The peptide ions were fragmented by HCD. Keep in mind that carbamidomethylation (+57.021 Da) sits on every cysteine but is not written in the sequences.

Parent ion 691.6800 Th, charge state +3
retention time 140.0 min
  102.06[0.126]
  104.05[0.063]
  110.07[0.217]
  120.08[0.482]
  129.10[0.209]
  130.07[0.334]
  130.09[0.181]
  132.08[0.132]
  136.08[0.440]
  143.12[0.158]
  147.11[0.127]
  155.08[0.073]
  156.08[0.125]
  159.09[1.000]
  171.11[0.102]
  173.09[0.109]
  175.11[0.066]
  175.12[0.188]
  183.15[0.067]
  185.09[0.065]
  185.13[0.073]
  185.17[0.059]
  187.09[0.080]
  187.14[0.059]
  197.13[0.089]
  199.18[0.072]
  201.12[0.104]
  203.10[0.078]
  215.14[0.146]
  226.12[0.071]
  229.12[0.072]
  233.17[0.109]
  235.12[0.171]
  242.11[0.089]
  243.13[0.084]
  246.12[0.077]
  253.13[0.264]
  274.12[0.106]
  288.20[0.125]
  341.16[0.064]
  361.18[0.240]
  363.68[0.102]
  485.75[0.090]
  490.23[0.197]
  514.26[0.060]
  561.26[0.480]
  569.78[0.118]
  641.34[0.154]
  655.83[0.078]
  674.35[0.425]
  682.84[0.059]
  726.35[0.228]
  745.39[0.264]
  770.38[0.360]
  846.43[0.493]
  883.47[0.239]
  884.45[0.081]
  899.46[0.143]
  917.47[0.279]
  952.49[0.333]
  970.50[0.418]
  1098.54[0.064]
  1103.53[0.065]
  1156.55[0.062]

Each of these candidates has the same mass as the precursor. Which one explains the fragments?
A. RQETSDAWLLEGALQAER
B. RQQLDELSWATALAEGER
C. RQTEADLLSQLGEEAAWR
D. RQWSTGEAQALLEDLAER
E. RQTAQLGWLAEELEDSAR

B
How many b and y ions does each candidate match? 1 for A, 13 for B, 1 for C, 1 for D and 1 for E.

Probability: 0.99
Fragment annotation: y1 (175.12), y3 (361.18), y4 (490.23), y5 (561.26), y6 (674.35), y7 (745.39), y8 (846.43), y9 (917.47), b5 (641.34), b6 (770.38), b7 (883.47), b8 (970.50), b8^2+ (485.75), y9-H2O (899.46), b8-H2O (952.49), b9-H2O^2+ (569.78), b11-H2O^2+ (655.83), internal AT-H2O (155.08), internal AT (173.09), internal AL (185.13), internal LS (201.12), internal EL-CO (215.14), internal LD (229.12), internal EL (243.13), internal SW-CO (246.12), internal SW (274.12), imm E (102.06), imm W (159.09)